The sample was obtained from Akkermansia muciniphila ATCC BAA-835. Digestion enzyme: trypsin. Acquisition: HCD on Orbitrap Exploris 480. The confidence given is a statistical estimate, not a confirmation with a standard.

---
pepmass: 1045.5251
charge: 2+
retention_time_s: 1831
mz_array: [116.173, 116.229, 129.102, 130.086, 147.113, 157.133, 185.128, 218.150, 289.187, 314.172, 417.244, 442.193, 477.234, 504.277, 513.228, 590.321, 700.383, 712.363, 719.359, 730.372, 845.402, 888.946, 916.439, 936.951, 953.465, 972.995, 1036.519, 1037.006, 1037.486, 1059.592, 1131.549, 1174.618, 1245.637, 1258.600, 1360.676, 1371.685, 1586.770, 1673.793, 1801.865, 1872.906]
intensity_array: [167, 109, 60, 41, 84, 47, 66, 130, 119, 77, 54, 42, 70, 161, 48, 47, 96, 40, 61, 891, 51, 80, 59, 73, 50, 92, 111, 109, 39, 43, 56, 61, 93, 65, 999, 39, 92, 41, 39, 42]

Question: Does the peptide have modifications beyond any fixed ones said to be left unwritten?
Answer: None to report.

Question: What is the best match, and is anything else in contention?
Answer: ALEYLEIARDADPESQAAK
Reliability: high

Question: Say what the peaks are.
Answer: 1360.676 -> b12 | 730.372 -> y7 | 504.277 -> y5 | 218.150 -> y2 | 289.187 -> y3 | 1036.519 -> precursor-18^2+ | 1037.006 -> precursor-17^2+ | 1245.637 -> b11 | 1586.770 -> b14 | 147.113 -> y1 | 888.946 -> y16^2+ | 314.172 -> b3 | 936.951 -> b17^2+ | 477.234 -> b4 | 185.128 -> b2 | 1258.600 -> y12 | 1174.618 -> b10 | 719.359 -> b6 | 129.102 -> y1-18 | 916.439 -> y9 | 417.244 -> y4 | 845.402 -> y8 | 953.465 -> y17^2+ | 513.228 -> internal PESQA | 157.133 -> a2 | 590.321 -> b5 | 1059.592 -> b9 | 1872.906 -> b17 | 442.193 -> internal PESQ | 130.086 -> y1-17 | 1673.793 -> b15 | 712.363 -> y7-18 | 1371.685 -> y13 | 1801.865 -> b16

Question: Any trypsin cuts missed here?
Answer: 1 missed: after R9.

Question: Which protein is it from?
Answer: Thioredoxin domain (Amuc_1841, B2UN47), residues 279 to 297.